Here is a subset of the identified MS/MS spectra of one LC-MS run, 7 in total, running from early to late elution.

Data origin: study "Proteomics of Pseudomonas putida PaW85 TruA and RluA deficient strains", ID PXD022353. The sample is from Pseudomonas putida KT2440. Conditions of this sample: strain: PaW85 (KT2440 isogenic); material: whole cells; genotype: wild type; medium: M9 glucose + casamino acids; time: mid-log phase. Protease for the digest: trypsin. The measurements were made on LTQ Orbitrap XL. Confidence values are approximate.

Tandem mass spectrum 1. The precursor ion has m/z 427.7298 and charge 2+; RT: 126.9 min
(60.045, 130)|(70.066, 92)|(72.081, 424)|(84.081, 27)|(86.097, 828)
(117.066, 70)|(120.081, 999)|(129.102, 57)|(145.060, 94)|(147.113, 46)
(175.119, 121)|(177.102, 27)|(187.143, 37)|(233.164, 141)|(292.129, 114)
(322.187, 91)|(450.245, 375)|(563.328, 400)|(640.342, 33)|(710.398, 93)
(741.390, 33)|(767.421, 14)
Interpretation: SGFIQFR
Confidence: high
Other candidates: n/a
Calculated mass: 853.4446 Da; Mass error: +0.5 ppm; Bonds covered: 6 of 6; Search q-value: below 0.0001; Protein: Acetyltransferase (PP_5344, Q88C39); Location: 139-145; Precursor neutral mass: 853.445 Da
Marked peaks:
mz,ion
60.045,a1
86.097,immonium L/I
117.066,a2
120.081,immonium F
145.060,b2
175.119,y1
292.129,b3
322.187,y2
450.245,y3
563.328,y4
710.398,y5
767.421,y6

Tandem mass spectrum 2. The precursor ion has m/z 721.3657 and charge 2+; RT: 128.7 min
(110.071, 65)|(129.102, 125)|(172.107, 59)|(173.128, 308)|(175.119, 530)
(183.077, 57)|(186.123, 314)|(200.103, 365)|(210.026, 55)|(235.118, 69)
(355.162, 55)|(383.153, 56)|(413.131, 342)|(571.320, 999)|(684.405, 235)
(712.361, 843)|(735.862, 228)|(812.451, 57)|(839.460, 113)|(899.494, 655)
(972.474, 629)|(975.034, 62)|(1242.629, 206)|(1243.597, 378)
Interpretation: QADDLSQLPLADR
Confidence: high
Other candidates: n/a
Calculated mass: 1440.7209 Da; Mass error: -2.8 ppm; Bonds covered: 5 of 12; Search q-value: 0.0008; Protein: dihydrouracil dehydrogenase (NAD(+)) (pydX, Q88FQ1); Location: 264-276; Precursor neutral mass: 1440.717 Da
Marked peaks:
mz,ion
172.107,a2
175.119,y1
183.077,b2-NH3
200.103,b2
413.131,b4-NH3
571.320,y5
684.405,y6
712.361,precursor-H2O 2+
899.494,y8
1242.629,y11

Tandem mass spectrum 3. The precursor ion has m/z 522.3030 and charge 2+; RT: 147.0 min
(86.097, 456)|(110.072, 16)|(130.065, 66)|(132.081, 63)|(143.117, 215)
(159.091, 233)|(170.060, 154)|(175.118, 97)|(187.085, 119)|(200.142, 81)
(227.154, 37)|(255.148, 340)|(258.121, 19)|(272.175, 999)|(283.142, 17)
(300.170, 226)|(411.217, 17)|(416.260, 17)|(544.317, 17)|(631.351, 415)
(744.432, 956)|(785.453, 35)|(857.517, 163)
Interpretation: WIISQLQR
Confidence: high
Other candidates: n/a
Calculated mass: 1042.5924 Da; Mass error: -0.9 ppm; Bonds covered: 6 of 7; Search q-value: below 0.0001; Protein: Valine--tRNA ligase (valS, Q88P76); Location: 671-678; Precursor neutral mass: 1042.591 Da
Marked peaks:
mz,ion
86.097,immonium L/I
159.091,immonium W
175.118,y1
272.175,a2
300.170,b2
416.260,y3
544.317,y4
631.351,y5
744.432,y6
857.517,y7

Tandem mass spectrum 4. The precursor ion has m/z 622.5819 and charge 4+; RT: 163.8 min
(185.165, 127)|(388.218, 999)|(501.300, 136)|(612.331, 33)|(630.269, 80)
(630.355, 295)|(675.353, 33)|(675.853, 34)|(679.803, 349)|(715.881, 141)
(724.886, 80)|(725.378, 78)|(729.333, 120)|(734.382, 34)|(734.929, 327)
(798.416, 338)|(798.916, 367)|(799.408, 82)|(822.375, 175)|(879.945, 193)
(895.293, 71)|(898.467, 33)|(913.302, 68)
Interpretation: GKIHDIAYLGGHSVFYVELPSGK
Confidence: fairly high
Other candidates: n/a
Calculated mass: 2486.2958 Da; Mass error: +1.1 ppm; Bonds covered: 8 of 22; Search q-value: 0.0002; Protein: Spermidine/putrescine import ATP-binding protein PotA (spuF, Q88CK1); Location: 322-344; Precursor neutral mass: 2486.298 Da
Marked peaks:
mz,ion
388.218,y4
501.300,y5
612.331,y6-H2O
630.355,y6
675.353,b13 2+
675.853,b13 2+ isotope
715.881,b14-H2O 2+
724.886,b14 2+
798.416,b15 2+
798.916,b15 2+ isotope
879.945,b16 2+
898.467,b8

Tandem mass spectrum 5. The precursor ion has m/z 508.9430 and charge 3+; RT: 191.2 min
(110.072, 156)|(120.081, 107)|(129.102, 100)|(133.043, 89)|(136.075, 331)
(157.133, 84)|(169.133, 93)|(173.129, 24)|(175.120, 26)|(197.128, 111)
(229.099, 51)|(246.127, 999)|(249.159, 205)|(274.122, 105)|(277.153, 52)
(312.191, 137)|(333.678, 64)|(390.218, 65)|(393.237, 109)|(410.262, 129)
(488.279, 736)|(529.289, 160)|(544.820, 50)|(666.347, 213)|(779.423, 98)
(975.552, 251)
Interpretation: C(+57.02)IYLPVLHAWPR
Confidence: high
Other candidates: n/a
Calculated mass: 1523.8071 Da; Mass error: +0.0 ppm; Bonds covered: 7 of 11; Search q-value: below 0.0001; Protein: 5-formyltetrahydrofolate cyclo-ligase (fau, Q88CH8); Location: 76-87; Precursor neutral mass: 1523.807 Da
Marked peaks:
mz,ion
110.072,immonium H
133.043,a1
136.075,immonium Y
169.133,internal PV-CO
175.120,y1
197.128,internal PV
246.127,a2
249.159,internal IY-CO
274.122,b2
277.153,internal IY
333.678,y5 2+
390.218,y6 2+
488.279,y8 2+
529.289,y4
544.820,y9 2+
666.347,y5
779.423,y6
975.552,y8

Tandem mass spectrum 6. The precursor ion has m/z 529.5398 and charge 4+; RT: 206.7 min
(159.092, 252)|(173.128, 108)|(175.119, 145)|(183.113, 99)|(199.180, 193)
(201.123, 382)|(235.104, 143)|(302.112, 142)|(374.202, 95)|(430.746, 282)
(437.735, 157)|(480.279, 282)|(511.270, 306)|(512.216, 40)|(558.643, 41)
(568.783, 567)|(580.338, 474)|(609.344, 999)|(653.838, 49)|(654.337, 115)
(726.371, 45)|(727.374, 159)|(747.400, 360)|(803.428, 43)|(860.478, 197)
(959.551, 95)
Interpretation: LLTDPEGMVSIVLGQHHIR
Confidence: fairly high
Other candidates: n/a
Calculated mass: 2114.1306 Da; Mass error: -0.3 ppm; Bonds covered: 6 of 18; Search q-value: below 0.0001; Protein: Beta sliding clamp (dnaN, P0A120); Location: 207-225; Precursor neutral mass: 2114.130 Da
Marked peaks:
mz,ion
175.119,y1
199.180,a2
374.202,y6 2+
430.746,y7 2+
480.279,y8 2+
580.338,y10 2+
726.371,b7
747.400,y6
860.478,y7
959.551,y8

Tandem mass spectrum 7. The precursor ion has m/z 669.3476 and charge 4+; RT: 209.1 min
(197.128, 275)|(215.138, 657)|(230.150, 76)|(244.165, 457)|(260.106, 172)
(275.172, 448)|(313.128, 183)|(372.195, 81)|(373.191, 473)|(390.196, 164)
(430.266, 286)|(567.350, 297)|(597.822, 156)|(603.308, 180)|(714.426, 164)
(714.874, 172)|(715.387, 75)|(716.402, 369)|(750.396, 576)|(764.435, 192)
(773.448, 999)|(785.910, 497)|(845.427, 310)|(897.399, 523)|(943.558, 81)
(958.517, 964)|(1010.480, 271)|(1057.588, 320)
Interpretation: EITKLFENEAAFSHVLELNVDGAK
Confidence: fairly high
Other candidates: n/a
Calculated mass: 2673.3650 Da; Mass error: -1.4 ppm; Bonds covered: 11 of 23; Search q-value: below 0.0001; Protein: Large ribosomal subunit protein bL25 (rplY, Q88PX7); Location: 48-71; Precursor neutral mass: 2673.361 Da
Marked peaks:
mz,ion
215.138,a2
230.150,internal TK
275.172,y3
390.196,y4
567.350,b5-H2O
597.822,y11 2+
603.308,y6
714.426,b6-H2O
714.874,y13 2+
716.402,y7
750.396,y14 2+
785.910,y15 2+
845.427,y8
958.517,y9
1057.588,y10